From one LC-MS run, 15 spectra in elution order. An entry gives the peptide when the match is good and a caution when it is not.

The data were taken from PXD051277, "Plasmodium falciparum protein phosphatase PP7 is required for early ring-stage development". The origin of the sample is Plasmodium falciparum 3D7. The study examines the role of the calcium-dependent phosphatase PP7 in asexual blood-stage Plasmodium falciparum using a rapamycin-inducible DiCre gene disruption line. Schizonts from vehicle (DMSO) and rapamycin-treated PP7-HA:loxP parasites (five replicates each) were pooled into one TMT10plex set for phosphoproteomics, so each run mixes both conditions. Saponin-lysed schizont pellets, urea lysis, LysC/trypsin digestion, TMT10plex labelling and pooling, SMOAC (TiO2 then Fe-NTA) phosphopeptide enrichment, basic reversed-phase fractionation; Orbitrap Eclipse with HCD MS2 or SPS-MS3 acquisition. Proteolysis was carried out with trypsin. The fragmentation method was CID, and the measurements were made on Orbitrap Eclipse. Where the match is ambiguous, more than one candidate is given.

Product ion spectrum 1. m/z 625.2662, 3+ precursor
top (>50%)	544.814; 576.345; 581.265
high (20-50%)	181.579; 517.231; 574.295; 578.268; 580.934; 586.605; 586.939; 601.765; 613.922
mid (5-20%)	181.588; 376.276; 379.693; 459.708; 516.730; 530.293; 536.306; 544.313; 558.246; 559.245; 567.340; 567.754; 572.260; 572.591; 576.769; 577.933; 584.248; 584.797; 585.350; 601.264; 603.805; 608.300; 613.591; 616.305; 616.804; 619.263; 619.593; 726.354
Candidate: [+229.1629]-YHNNC[+57.0215]NTS[+79.9663]PSNTR
Conf.: likely, 75%
Could also be: [+229.1629]-YHNNC[+57.0215]NT[+79.9663]SPSNTR [unlikely, 10%]
The site of the modification is ambiguous.
Measured neutral mass: 1872.777 Da
Explained peaks for the leading candidate: 574.30 y5, 601.77 b8-H3PO4++, 517.23 b6++ M+1, 516.73 b6++, 459.71 b5++, 619.59 precursor-NH3+++, 530.29 b2, 558.25 b7-H2O++, 619.26 precursor-H2O+++, 379.69 b4++

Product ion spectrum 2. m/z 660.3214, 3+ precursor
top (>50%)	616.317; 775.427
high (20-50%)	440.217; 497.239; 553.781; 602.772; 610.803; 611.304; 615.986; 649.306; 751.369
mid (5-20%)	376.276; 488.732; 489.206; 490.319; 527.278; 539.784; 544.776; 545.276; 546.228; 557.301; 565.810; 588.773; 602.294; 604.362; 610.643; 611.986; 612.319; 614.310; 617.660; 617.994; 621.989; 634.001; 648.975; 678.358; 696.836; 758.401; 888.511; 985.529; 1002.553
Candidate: [+229.1629]-NNS[+79.9663]SHQNINGNNK[+229.1629]
Conf.: likely, 70%
Could also be: [+229.1629]-NNSS[+79.9663]HQNINGNNK[+229.1629] [unlikely, 30%]
The site of the modification is ambiguous.
Measured neutral mass: 1977.942 Da
Explained peaks for the leading candidate: 775.43 y5, 553.78 b8-H3PO4++, 497.24 b7-H3PO4++, 440.22 b6-H3PO4++, 602.77 b8++, 611.30 b9-H3PO4++ M+1, 751.37 b5-H3PO4, 610.80 b9-H3PO4++, 546.23 b7++, 490.32 y2, 1002.55 y7, 758.40 y5-NH3, 888.51 y6, 376.28 y1, 604.36 y3, 527.28 b3-H3PO4, 557.30 y8-NH3++, 614.31 b4-H3PO4, 985.53 y7-NH3, 489.21 b6++, 565.81 y8++

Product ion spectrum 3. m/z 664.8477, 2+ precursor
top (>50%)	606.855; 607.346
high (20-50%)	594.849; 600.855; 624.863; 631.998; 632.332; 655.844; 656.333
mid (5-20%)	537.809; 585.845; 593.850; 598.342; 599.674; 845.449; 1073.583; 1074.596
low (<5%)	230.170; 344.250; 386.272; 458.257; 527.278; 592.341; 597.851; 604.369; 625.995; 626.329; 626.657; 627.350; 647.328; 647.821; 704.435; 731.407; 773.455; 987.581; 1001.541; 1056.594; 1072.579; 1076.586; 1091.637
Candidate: [+229.1629]-RNSSITVS[+79.9663]R
Conf.: likely, 75%
Could also be: [+229.1629]-RNS[+79.9663]SITVSR [unlikely, 5%]; [+229.1629]-RNSS[+79.9663]ITVSR [unlikely, 5%]
The site of the modification is ambiguous.
Measured neutral mass: 1327.681 Da
Explained peaks for the leading candidate: 655.84 precursor-H2O++, 656.33 precursor-NH3++, 845.45 y8-H3PO4, 230.17 intact tag, 1056.59 b8-H3PO4, 386.27 b1, 987.58 b7, 731.41 y7-H3PO4

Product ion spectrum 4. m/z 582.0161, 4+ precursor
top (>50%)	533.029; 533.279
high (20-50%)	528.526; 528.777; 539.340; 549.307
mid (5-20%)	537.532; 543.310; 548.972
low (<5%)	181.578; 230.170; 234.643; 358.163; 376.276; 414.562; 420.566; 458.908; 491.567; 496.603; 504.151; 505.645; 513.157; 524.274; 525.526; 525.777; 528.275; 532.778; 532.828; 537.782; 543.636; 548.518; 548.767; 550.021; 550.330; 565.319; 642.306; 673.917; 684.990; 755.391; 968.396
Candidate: [+229.1629]-DNNS[+79.9663]IDK[+229.1629]S[+79.9663]SYDRHR
Conf.: possible, 40%
Could also be: [+229.1629]-DNNS[+79.9663]IDK[+229.1629]SS[+79.9663]YDRHR [possible, 40%]; [+229.1629]-DNNSIDK[+229.1629]S[+79.9663]S[+79.9663]YDRHR [unlikely, 5%]
The site of the modification is ambiguous.
Measured neutral mass: 2324.035 Da
Explained peaks for the leading candidate: 755.39 b5-H3PO4, 230.17 intact tag, 642.31 b4-H3PO4, 491.57 y9+++, 234.64 y3++, 968.40 b6

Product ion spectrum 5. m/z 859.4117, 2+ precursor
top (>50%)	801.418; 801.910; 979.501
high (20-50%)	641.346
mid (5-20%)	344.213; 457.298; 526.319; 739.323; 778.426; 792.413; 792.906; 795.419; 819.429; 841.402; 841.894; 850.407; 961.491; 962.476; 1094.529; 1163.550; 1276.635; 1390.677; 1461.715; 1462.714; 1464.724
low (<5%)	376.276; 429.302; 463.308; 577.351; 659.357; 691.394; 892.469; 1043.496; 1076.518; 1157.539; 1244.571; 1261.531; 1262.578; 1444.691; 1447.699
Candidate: [+229.1629]-NLS[+79.9663]DSNSNNSK[+229.1629]
Conf.: confident, 99%
Could also be: -
Measured neutral mass: 1716.809 Da | Stretches of unproven order: none
Explained peaks: 979.50 y7, 641.35 b4-H3PO4, 739.32 b4, 1163.55 y9-H3PO4, 1094.53 y8, 1276.64 y10-H3PO4, 850.41 precursor-H2O++, 526.32 b3-H3PO4, 778.43 y5, 344.21 b1, 457.30 b2, 961.49 y7-H2O, 962.48 y7-NH3, 463.31 y2, 376.28 y1, 1157.54 b9-H3PO4, 577.35 y3, 892.47 y6, 691.39 y4, 1244.57 b10-H3PO4, 1261.53 y9, 429.30 a2, 1043.50 b8-H3PO4, 1076.52 y8-H2O

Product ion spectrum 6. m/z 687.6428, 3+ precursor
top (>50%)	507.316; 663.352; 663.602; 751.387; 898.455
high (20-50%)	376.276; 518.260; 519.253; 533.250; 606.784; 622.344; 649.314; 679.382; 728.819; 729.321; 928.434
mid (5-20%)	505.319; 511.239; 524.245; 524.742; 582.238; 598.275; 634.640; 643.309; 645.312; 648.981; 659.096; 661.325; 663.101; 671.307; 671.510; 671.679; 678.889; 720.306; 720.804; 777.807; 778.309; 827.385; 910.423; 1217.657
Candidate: [+229.1629]-ENGS[+79.9663]NNTHFEDMK[+229.1629]
Conf.: probable, 95%
Could also be: -
Measured neutral mass: 2059.907 Da | Stretches of unproven order: E1-T7
Explained peaks: 898.46 y5, 751.39 y4, 507.32 y2, 533.25 b8-H3PO4++, 729.32 b11-H3PO4++ M+1, 622.34 y3, 928.43 b7-H3PO4, 728.82 b11-H3PO4++, 606.78 b9-H3PO4++, 376.28 y1, 518.26 y6++, 671.31 b10-H3PO4++, 778.31 b11++ M+1, 582.24 b8++, 827.39 b6-H3PO4, 777.81 b11++

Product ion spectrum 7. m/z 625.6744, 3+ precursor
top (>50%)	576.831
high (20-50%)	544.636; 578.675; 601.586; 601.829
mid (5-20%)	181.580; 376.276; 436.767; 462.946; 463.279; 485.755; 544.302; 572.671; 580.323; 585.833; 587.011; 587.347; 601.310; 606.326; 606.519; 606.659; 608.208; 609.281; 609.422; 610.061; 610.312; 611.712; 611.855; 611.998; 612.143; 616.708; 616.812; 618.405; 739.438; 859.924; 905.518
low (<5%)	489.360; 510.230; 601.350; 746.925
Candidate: [+229.1629]-K[+229.1629]TS[+79.9663]DTADELK[+229.1629]
Conf.: likely, 65%
Could also be: [+229.1629]-K[+229.1629]T[+79.9663]SDTADELK[+229.1629] [unlikely, 25%]
The site of the modification is ambiguous.
Measured neutral mass: 1874.001 Da
Explained peaks for the leading candidate: 376.28 y1, 436.77 b4-H3PO4++, 618.41 y3, 485.76 b4++, 580.32 b7-H3PO4++, 905.52 y6, 489.36 y2

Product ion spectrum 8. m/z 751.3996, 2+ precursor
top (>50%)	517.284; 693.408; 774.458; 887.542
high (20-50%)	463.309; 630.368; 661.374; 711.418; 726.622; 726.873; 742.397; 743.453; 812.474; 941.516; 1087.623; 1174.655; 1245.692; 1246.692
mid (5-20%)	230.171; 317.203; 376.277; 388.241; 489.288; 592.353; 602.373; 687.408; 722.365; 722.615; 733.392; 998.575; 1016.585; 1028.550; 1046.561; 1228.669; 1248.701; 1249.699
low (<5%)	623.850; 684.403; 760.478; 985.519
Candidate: [+229.1629]-SAEILS[+79.9663]ESK[+229.1629]
Conf.: confident, 99%
Could also be: -
Measured neutral mass: 1500.785 Da | Stretches of unproven order: none
Explained peaks: 774.46 y5-H3PO4, 517.28 b3, 887.54 y6-H3PO4, 630.37 b4, 463.31 y2, 661.37 y4-H3PO4, 742.40 precursor-H2O++, 941.52 b7-H3PO4, 743.45 b5, 1087.62 y8-H3PO4, 812.47 b6-H3PO4, 1016.59 y7-H3PO4, 592.35 y3, 388.24 b2, 230.17 intact tag, 317.20 b1, 376.28 y1, 1028.55 b8-H3PO4, 489.29 a3, 602.37 a4, 985.52 y6

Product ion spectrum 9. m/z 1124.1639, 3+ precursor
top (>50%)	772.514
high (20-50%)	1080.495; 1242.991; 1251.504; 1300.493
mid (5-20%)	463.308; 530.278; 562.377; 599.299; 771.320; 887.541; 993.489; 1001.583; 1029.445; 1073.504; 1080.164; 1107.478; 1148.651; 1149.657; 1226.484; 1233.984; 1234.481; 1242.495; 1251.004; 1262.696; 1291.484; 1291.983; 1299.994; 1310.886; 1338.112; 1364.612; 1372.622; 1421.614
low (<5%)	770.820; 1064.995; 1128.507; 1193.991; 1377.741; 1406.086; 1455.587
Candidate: [+229.1629]-NADS[+79.9663]SNNDVC[+57.0215]HDQNNNNFNDPLVSK[+229.1629]
Conf.: possible, 60%
Could also be: [+229.1629]-NADSS[+79.9663]NNDVC[+57.0215]HDQNNNNFNDPLVSK[+229.1629] [unlikely, 35%]
The site of the modification is ambiguous.
Measured neutral mass: 3369.470 Da
Explained peaks for the leading candidate: 772.51 y5, 1291.98 b20-NH3++ M+1, 463.31 y2, 530.28 b3, 1029.45 b8-H3PO4, 1251.00 b20-H3PO4++, 1299.99 b20++, 887.54 y6, 1226.48 b9, 1001.58 y7, 771.32 b12-H3PO4++ M+1, 599.30 b4-H3PO4, 562.38 y3, 1149.66 y8 M+1, 1262.70 y9, 1148.65 y8, 1291.48 b20-NH3++, 770.82 b12-H3PO4++, 1128.51 b9-H3PO4

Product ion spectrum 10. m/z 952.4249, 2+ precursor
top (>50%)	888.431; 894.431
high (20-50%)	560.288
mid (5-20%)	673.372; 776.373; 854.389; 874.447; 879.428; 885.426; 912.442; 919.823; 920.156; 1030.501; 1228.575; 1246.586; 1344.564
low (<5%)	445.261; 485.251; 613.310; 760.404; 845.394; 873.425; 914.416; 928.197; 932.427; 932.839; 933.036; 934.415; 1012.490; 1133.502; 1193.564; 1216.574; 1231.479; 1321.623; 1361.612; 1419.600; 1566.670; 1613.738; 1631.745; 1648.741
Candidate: [+229.1629]-SQDLSNSS[+79.9663]YQFYR
Conf.: likely, 80%
Could also be: [+229.1629]-SQDLSNS[+79.9663]SYQFYR [unlikely, 15%]
The site of the modification is ambiguous.
Measured neutral mass: 1902.835 Da
Explained peaks for the leading candidate: 560.29 b3, 1246.59 y10-H3PO4, 1344.56 y10, 776.37 y5, 1030.50 b8-H3PO4, 874.45 b6, 673.37 b4, 1133.50 y9-H3PO4, 1193.56 b9-H3PO4, 845.39 y6-H3PO4, 613.31 y4, 1631.75 b12-H3PO4, 760.40 b5, 1231.48 y9, 1419.60 b10, 932.43 y7-H3PO4, 485.25 y3, 445.26 b2, 1361.61 y11-H3PO4, 1321.62 b10-H3PO4, 1566.67 b11

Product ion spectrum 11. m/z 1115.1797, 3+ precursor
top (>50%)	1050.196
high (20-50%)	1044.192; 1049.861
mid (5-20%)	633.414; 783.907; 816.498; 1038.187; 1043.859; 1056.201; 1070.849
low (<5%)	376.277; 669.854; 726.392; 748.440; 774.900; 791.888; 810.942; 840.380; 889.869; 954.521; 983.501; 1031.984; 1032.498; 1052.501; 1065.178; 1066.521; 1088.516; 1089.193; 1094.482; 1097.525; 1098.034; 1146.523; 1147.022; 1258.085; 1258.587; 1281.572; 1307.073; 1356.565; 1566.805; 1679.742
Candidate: [+229.1629]-NK[+229.1629]DETYEIDS[+79.9663]TVENDS[+79.9663]HDGSLK[+229.1629]
Conf.: possible, 55%
Could also be: [+229.1629]-NK[+229.1629]DETYEIDST[+79.9663]VENDS[+79.9663]HDGSLK[+229.1629] [unlikely, 35%]
The site of the modification is ambiguous.
Measured neutral mass: 3342.517 Da
Explained peaks for the leading candidate: 783.91 b9++, 633.41 y4, 816.50 b3, 1566.81 b9, 1147.02 b15++ M+1, 1098.03 b15-H3PO4++ M+1, 1307.07 b18-H3PO4++, 1052.50 y7, 840.38 y13-H3PO4++, 1146.52 b15++, 954.52 y7-H3PO4, 1097.53 b15-H3PO4++, 748.44 y5, 1679.74 y13-H3PO4, 376.28 y1, 669.85 b7++, 1031.98 b13++, 774.90 b9-H2O++, 1281.57 y9, 726.39 b8++

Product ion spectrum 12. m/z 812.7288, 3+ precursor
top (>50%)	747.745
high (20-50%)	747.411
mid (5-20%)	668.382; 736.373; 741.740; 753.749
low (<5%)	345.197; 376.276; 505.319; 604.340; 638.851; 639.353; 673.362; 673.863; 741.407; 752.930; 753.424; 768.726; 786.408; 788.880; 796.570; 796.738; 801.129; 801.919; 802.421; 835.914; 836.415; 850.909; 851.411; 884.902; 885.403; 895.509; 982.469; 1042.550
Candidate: [+229.1629]-DIYDNK[+229.1629]S[+79.9663]S[+79.9663]NIYEK[+229.1629]
Conf.: probable, 90%
Could also be: -
Measured neutral mass: 2435.165 Da | Stretches of unproven order: I2-D4, N5-K6, N9-I10
Explained peaks: 736.37 b4, 668.38 y3, 802.42 y9-H3PO4++ M+1, 801.92 y9-H3PO4++, 851.41 y9++ M+1, 895.51 y5, 885.40 b10++ M+1, 376.28 y1, 639.35 b7-H3PO4++ M+1, 638.85 b7-H3PO4++, 836.42 b10-H3PO4++ M+1, 884.90 b10++, 850.91 y9++, 505.32 y2, 604.34 b6++, 835.91 b10-H3PO4++, 345.20 b1

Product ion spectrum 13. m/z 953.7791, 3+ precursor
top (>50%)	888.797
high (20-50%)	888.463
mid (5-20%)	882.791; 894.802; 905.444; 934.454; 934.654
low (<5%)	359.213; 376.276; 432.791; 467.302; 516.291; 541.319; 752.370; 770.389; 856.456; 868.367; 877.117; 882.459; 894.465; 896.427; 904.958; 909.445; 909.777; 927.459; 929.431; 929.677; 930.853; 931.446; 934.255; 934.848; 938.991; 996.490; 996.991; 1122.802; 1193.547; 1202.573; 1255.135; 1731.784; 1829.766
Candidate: [+229.1629]-EIS[+79.9663]NDNFLNNENDS[+79.9663]MK[+229.1629]K[+229.1629]
Conf.: probable, 90%
Could also be: -
Measured neutral mass: 2858.315 Da | Stretches of unproven order: I2-D5, N6-N9, N10-D13, M15-K16
Explained peaks: 996.99 y12++ M+1, 467.30 y4-H3PO4++, 516.29 y4++, 770.39 b5-H3PO4, 432.79 y3++, 868.37 b5, 541.32 b3-H3PO4, 996.49 y12++, 376.28 y1, 752.37 y8++, 359.21 b1, 1193.55 b16-H3PO4++

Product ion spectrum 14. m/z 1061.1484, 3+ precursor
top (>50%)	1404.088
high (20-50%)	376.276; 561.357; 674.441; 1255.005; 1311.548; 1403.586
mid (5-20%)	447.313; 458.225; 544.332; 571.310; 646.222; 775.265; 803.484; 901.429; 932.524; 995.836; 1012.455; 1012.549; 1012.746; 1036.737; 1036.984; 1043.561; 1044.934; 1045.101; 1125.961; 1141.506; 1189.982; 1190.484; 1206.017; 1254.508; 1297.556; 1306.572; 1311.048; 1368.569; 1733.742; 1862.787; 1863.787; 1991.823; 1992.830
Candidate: [+42.0106]-SNTLISNESVHNS[+79.9663]EVEEEEEEINAK[+229.1629]
Conf.: possible, 50%
Could also be: [+42.0106]-SNTLISNES[+79.9663]VHNSEVEEEEEEINAK[+229.1629] [possible, 45%]
The site of the modification is ambiguous.
Measured neutral mass: 3180.423 Da
Explained peaks for the leading candidate: 561.36 y3, 1311.55 b22++ M+1, 1255.01 b21++ M+1, 1403.59 b24++, 376.28 y1, 674.44 y4, 447.31 y2, 1733.74 b15, 1863.79 b16 M+1, 1311.05 b22++, 803.48 y5, 1254.51 b21++, 932.52 y6, 571.31 b5, 1992.83 b17 M+1, 1190.48 b20++ M+1, 901.43 b8, 1862.79 b16, 458.23 b4, 1991.82 b17, 1297.56 y20-NH3++, 1043.56 y7-H2O, 544.33 y3-NH3, 1189.98 b20++

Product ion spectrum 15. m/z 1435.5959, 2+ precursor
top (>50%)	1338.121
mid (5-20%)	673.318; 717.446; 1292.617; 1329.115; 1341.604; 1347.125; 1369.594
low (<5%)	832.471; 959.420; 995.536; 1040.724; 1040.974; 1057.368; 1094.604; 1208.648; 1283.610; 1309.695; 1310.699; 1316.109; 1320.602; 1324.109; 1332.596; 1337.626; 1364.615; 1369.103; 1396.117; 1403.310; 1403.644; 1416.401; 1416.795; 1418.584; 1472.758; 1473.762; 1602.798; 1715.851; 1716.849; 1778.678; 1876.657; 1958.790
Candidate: [+229.1629]-EC[+57.0215]AT[+79.9663]GC[+57.0215]S[+79.9663]NEYTNVYDNLNK[+229.1629]
Conf.: probable, 90%
Could also be: -
Measured neutral mass: 2869.177 Da | Stretches of unproven order: E1-S7, N8-E9, N16-K19
Explained peaks: 717.45 y4, 673.32 b4-H3PO4, 995.54 y6, 1473.76 y10 M+1, 1310.70 y9 M+1, 1309.70 y9, 1716.85 y12 M+1, 1208.65 y8, 1472.76 y10, 1057.37 b7-H3PO4, 832.47 y5, 1094.60 y7, 1715.85 y12